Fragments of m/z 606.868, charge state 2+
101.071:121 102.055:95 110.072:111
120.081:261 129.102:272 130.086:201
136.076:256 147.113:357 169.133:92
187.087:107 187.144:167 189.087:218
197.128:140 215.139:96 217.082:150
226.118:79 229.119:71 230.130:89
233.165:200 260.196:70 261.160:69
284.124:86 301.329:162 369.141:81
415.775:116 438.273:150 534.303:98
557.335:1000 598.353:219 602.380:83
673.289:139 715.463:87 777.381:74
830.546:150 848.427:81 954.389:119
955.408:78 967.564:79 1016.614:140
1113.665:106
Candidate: VPADIRLTSIK
Estimated confidence: 99%
Competing matches: none in contention
Mods: none
Calculated monoisotopic mass: 1211.7238 Da
Matched intensity: 56%
Backbone bonds with an ion: 5 of 10
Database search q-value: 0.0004
Species: Mus musculus
Stretches of unproven order: A3-D4, I5-S9
Annotated peaks:
101.071:121(?) 102.055:95(?) 110.072:111(?)
120.081:261(?) 129.102:272(y1-H2O) 130.086:201(y1-NH3)
136.076:256(?) 147.113:357(y1) 169.133:92(a2)
187.087:107(?) 187.144:167(internal LT-CO) 189.087:218(internal TS)
197.128:140(b2) 215.139:96(internal LT) 217.082:150(?)
226.118:79(?) 229.119:71(internal DI) 230.130:89(?)
233.165:200(?) 260.196:70(y2) 261.160:69(?)
284.124:86(internal PAD) 301.329:162(?) 369.141:81(?)
415.775:116(y7^2+) 438.273:150(?) 534.303:98(?)
557.335:1000(y10^2+) 598.353:219(parent-NH3^2+) 602.380:83(?)
673.289:139(?) 715.463:87(?) 777.381:74(?)
830.546:150(y7) 848.427:81(?) 954.389:119(?)
955.408:78(?) 967.564:79(?) 1016.614:140(y9)
1113.665:106(y10)

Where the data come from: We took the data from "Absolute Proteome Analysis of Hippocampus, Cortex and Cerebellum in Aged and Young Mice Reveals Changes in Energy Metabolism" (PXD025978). Origin (species): Mus musculus. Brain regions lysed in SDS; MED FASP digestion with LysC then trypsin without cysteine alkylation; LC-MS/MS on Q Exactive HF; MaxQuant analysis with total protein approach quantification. Sample details: strain: C57BL/10J; extract: SDS lysate, MED FASP LysC and trypsin digest. The sample was digested using trypsin. Note that the data were acquired on Q Exactive HF with HCD fragmentation.